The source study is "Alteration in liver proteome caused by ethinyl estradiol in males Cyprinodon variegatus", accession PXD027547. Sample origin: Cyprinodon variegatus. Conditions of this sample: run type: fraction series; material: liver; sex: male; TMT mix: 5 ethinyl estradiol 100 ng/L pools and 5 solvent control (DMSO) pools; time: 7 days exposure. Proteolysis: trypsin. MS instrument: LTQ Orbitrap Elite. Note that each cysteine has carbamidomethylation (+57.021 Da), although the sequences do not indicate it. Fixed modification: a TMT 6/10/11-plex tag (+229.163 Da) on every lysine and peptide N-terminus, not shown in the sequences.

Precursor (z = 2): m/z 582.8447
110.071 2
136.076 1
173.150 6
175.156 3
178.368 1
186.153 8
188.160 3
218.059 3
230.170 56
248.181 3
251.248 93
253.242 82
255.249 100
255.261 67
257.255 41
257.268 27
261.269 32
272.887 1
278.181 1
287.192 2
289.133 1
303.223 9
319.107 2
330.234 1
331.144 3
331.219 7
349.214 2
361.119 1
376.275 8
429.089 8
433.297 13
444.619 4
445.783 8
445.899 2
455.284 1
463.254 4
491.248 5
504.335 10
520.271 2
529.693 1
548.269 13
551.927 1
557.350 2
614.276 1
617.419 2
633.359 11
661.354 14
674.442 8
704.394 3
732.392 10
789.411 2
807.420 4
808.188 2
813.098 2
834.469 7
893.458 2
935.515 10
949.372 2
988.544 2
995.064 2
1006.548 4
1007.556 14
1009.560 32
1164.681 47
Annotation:
376.275,y1 +K
433.297,y2 +G
504.335,y3 +A
617.419,y4 +L
674.442,y5 +G
834.469,y6 +C
331.219,b1 +T
491.248,b2 +C
548.269,b3 +G
661.354,b4 +L
732.392,b5 +A
789.411,b6 +G
303.223,a1
463.254,a2
520.271,a3
633.359,a4
704.394,a5
1164.681,precursor
230.170,whole tag
Hits:
1) TCGLAGK (confidence 90%)
Mods: only the fixed ones; Calculated mass: 1163.6738 Da; Error: +0.9 ppm